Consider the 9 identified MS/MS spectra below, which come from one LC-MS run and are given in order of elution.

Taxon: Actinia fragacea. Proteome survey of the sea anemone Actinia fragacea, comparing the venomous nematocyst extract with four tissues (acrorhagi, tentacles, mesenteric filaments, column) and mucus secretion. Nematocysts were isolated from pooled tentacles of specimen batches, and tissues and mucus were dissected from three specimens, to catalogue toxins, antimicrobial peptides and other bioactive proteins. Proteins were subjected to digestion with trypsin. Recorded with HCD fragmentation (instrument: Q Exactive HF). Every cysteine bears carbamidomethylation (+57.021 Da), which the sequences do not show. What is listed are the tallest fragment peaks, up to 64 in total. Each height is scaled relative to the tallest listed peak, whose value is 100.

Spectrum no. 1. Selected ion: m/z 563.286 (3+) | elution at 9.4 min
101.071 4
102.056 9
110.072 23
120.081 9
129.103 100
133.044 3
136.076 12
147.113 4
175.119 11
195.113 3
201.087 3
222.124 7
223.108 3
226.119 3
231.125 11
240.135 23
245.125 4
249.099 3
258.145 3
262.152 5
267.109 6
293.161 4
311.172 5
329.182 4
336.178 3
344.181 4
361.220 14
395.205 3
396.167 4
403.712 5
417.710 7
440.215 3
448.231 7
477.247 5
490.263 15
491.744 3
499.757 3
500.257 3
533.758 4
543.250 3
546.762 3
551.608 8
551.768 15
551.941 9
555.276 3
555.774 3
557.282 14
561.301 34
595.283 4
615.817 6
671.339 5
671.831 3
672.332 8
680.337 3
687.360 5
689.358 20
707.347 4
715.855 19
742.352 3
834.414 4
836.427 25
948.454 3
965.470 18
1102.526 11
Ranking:
- EKAEKHEFQAEVSR (prob. 99%)
Calculated mass: 1686.8325 Da
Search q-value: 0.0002
Neutral mass: 1686.836 Da
Order taken from the database: E1-K2
Fragment matches:
101.071	imm. Q
102.056	a1
110.072	imm. H
120.081	imm. F
175.119	y1
201.087	int(AE)
240.135	b2-H2O
245.125	y2-NH3
249.099	int(HE-H2O)
258.145	b2
262.152	y2
267.109	int(HE)
311.172	b3-H2O
329.182	b3
336.178	y6-H2O^2
361.220	y3
395.205	int(EKH)
417.710	b7-H2O^2
440.215	b4-H2O
490.263	y4
543.250	y9-NH3^2
551.768	y9^2
555.276	b9-H2O^2
555.774	b9-H2O^2 M+1
557.282	parent-H2O^3
561.301	y5
615.817	y10^2
672.332	y6-NH3
680.337	y11^2
689.358	y6
707.347	y12-NH3^2
715.855	y12^2
834.414	b7-H2O
836.427	y7
965.470	y8
1102.526	y9

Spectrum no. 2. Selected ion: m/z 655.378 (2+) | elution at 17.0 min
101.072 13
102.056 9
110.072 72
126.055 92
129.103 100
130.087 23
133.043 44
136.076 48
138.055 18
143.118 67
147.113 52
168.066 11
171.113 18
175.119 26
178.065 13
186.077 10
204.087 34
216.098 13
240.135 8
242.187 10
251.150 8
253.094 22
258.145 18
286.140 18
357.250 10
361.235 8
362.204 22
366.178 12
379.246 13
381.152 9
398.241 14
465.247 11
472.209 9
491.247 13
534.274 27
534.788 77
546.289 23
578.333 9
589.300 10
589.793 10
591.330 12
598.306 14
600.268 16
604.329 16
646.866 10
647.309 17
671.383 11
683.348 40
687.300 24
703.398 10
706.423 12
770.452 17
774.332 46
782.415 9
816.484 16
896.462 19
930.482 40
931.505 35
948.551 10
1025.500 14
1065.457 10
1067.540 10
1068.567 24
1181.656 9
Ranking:
- KLHDLVIESQK (prob. 99%)
Calculated mass: 1308.7402 Da
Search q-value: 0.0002
Neutral mass: 1308.741 Da
Order taken from the database: S9-Q10
Fragment matches:
101.072	imm. Q
102.056	imm. E
110.072	imm. H
129.103	y1-H2O
130.087	y1-NH3
147.113	y1
242.187	b2
258.145	y2-NH3
361.235	b3-H2O
362.204	y3
366.178	int(LHD)
379.246	b3
465.247	int(HDLV)
491.247	y4
534.788	y9^2
591.330	y10^2
604.329	y5
646.866	parent-NH3^2
703.398	y6
706.423	b6
816.484	y7
931.505	y8
948.551	b8
1068.567	y9
1181.656	y10

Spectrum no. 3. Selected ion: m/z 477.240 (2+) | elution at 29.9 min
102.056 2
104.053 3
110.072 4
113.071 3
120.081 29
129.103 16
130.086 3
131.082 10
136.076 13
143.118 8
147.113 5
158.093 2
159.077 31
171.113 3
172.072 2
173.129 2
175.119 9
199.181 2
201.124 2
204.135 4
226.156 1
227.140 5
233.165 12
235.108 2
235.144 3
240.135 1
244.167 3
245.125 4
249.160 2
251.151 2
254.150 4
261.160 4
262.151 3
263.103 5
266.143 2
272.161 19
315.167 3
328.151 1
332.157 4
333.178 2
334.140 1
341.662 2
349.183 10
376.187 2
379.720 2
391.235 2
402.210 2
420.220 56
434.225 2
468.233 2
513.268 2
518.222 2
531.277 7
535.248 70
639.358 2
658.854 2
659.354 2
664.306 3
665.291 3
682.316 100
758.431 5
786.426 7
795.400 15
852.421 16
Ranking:
- TGLFDASSR (prob. 99%)
Calculated mass: 952.4614 Da
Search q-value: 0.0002
Neutral mass: 952.465 Da
Order taken from the database: none
Fragment matches:
120.081	imm. F
131.082	a2
143.118	int(GL-CO)
158.093	y1-NH3
159.077	b2
171.113	int(GL)
175.119	y1
233.165	int(LF-CO)
235.108	int(FD-CO)
244.167	a3
245.125	y2-NH3
254.150	b3-H2O
261.160	int(LF)
262.151	y2
263.103	int(FD)
272.161	b3
332.157	y3-NH3
334.140	int(FDA)
341.662	y6^2
349.183	y3
376.187	int(LFD)
402.210	y4-H2O
420.220	y4
468.233	parent-H2O^2
518.222	y5-NH3
535.248	y5
664.306	y6-H2O
665.291	y6-NH3
682.316	y6
795.400	y7
852.421	y8
Probably co-isolated: LSNRPAFLPTEGK [z=3] - y1 147.113, b2 201.124, y2 204.135, b3 315.167, y3 333.178, y4 434.225, y5 531.277, b6 639.358, b7 786.426

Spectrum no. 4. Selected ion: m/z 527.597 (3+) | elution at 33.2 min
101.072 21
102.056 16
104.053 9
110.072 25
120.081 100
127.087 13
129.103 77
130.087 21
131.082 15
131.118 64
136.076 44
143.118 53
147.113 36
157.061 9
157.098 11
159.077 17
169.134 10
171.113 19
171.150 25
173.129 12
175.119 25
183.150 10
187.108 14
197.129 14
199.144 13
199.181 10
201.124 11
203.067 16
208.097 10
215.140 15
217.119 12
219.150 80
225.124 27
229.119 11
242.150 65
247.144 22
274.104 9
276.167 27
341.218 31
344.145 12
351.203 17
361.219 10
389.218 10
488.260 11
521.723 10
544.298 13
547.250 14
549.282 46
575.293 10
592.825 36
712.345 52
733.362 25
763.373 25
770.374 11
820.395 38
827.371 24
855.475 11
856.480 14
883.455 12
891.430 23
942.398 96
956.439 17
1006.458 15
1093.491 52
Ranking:
- LQFVSDASGTSHGFK (prob. 99%)
Calculated mass: 1579.7631 Da
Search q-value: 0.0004
Neutral mass: 1579.769 Da
Order taken from the database: L1-Q2, G9-T10, G13-F14
Fragment matches:
101.072	imm. Q
110.072	imm. H
120.081	imm. F
129.103	y1-H2O
130.087	y1-NH3
147.113	y1
225.124	b2-NH3
242.150	b2
274.104	int(SDA)
351.203	y3
361.219	a3
389.218	b3
488.260	y4
547.250	y11^2
575.293	y5
733.362	y7
820.395	y8
891.430	y9
1006.458	y10
1093.491	y11

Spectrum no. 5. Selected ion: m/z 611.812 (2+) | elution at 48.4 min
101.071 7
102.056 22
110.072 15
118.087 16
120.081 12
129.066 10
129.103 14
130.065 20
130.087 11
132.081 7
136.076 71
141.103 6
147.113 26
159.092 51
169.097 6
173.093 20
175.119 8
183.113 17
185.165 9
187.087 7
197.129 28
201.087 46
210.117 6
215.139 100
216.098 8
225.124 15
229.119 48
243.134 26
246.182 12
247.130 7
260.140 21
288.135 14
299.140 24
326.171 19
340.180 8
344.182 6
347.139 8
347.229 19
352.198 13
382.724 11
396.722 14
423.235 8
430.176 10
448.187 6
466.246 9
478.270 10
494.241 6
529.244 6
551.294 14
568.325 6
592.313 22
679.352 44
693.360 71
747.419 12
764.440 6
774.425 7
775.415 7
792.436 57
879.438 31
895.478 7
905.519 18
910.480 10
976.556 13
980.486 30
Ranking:
- ELTWTNMTVK (prob. 99%)
Calculated mass: 1221.6064 Da
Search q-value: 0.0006
Neutral mass: 1221.609 Da
Order taken from the database: E1-L2
Fragment matches:
102.056	a1
129.103	y1-H2O
130.087	y1-NH3
147.113	y1
159.092	imm. W
215.139	a2
225.124	b2-H2O
243.134	b2
246.182	y2
326.171	b3-H2O
344.182	b3
347.139	int(TNM)
347.229	y3
448.187	int(TNMT)
478.270	y4
592.313	y5
693.360	y6
879.438	y7
980.486	y8

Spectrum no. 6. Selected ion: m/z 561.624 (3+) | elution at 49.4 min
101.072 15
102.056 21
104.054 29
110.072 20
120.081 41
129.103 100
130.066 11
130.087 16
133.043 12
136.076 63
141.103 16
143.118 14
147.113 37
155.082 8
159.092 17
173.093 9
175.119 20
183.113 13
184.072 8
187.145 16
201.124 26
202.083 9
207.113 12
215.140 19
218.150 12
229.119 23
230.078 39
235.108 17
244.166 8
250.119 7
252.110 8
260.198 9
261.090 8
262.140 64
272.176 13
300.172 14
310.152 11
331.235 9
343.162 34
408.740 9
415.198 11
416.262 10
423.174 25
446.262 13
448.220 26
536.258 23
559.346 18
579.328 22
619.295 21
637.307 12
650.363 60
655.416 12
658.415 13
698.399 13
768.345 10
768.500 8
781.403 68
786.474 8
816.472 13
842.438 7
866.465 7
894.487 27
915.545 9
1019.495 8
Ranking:
- HNGNITMEQVIDIAK (prob. 99%)
Calculated mass: 1681.8458 Da
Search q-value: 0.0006
Neutral mass: 1681.850 Da
Order taken from the database: H1-N2, G3-N4
Fragment matches:
101.072	imm. Q
102.056	imm. E
104.054	imm. M
110.072	imm. H
129.103	y1-H2O
130.087	y1-NH3
147.113	y1
201.124	y2-NH3
218.150	y2
252.110	b2
310.152	b6-H2O^2
331.235	y3
423.174	b4
446.262	y4
536.258	b5
559.346	y5
637.307	b6
658.415	y6
768.345	b7
786.474	y7

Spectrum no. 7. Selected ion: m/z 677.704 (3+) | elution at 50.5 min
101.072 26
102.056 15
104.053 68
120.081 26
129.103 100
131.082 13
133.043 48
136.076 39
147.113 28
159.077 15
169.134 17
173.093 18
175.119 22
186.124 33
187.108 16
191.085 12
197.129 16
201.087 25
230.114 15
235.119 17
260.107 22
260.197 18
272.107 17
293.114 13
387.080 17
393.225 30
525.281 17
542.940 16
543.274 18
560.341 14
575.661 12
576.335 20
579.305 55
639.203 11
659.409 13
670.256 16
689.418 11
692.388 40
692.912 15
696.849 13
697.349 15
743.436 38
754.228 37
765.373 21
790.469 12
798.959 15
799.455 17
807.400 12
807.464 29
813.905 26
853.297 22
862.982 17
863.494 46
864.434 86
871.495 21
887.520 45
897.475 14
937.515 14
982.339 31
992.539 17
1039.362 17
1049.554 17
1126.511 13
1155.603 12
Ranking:
- ASMQQTIDRIPTISTQLK (prob. 99%)
Calculated mass: 2030.0830 Da
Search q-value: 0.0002
Neutral mass: 2030.090 Da
Order taken from the database: A1-S2, I7-I10, S14-Q16
Fragment matches:
101.072	imm. Q
104.053	imm. M
129.103	y1-H2O
131.082	a2
147.113	y1
159.077	b2
260.197	y2
272.107	b3-H2O
576.335	y5
689.418	y6
692.912	y12^2
743.436	y13^2
790.469	y7
798.959	y14-NH3^2
799.455	y14-NH3^2 M+1
807.464	y14^2
813.905	b15-NH3^2
862.982	y15-NH3^2
871.495	y15^2
887.520	y8

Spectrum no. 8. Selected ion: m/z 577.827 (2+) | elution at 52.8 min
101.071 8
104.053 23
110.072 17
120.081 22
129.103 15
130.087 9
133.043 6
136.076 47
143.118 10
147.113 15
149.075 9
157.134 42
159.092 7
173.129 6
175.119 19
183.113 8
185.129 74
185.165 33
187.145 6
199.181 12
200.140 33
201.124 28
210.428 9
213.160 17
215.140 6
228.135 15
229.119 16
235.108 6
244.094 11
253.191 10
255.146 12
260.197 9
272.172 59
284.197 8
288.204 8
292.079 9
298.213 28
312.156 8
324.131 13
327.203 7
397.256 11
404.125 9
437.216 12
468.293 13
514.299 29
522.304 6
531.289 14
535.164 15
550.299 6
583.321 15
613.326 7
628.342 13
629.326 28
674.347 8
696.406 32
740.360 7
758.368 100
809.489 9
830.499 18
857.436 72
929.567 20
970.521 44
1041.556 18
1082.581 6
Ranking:
- LALVEDLEPR (prob. 99%)
Calculated mass: 1153.6343 Da
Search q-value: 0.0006
Neutral mass: 1153.639 Da
Order taken from the database: L7-E8
Fragment matches:
157.134	a2
175.119	y1
185.129	b2
185.165	int(LV-CO)
201.124	int(VE-CO)
213.160	int(LV)
229.119	int(VE)
255.146	y2-NH3
272.172	y2
284.197	int(ALV)
298.213	b3
514.299	y4
629.326	y5
740.360	y6-H2O
758.368	y6
857.436	y7
970.521	y8
1041.556	y9
Probably co-isolated: MCDQISDAILDAHLK [z=3] - y1 147.113, y2 260.197, b2 292.079, y3 397.256, y4 468.293, b4 535.164, y5 583.321, y6 696.406, y7 809.489, y10 1082.581

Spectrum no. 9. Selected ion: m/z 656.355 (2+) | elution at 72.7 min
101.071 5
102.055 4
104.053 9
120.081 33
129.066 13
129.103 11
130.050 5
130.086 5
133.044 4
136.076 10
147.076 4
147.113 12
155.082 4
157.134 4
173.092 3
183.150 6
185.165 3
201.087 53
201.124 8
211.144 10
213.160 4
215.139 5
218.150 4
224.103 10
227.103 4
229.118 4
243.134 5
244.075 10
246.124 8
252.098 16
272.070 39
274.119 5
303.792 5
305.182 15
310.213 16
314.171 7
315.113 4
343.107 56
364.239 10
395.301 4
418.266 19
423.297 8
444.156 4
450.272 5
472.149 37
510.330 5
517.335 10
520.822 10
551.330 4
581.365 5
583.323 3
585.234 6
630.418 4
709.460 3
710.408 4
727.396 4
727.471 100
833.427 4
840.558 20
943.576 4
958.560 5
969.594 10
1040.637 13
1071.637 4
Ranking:
- (pyro)-QCAELPLVLSAK (prob. 99%)
Calculated mass: 1310.6904 Da
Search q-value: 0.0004
Neutral mass: 1310.695 Da
Order taken from the database: Q1-C2
Fragment matches:
101.071	imm. Q
102.055	imm. E
129.103	y1-H2O
130.086	y1-NH3
133.044	imm. C(cam)
147.113	y1
173.092	int(AE-CO)
183.150	int(LP-CO)
185.165	int(LV-CO)
201.087	int(AE)
201.124	y2-NH3
211.144	int(LP)
213.160	int(LV)
215.139	int(EL-CO)
218.150	y2
243.134	int(EL)
244.075	a2
272.070	b2
305.182	y3
310.213	int(PLV)
314.171	int(AEL)
315.113	a3
343.107	b3
364.239	y7^2
418.266	y4
423.297	int(LPLV)
444.156	a4
472.149	b4
510.330	int(PLVLS)
517.335	y5
520.822	y10^2
581.365	int(PLVLSA)
585.234	b5
630.418	y6
709.460	y7-H2O
727.471	y7
840.558	y8
969.594	y9
1040.637	y10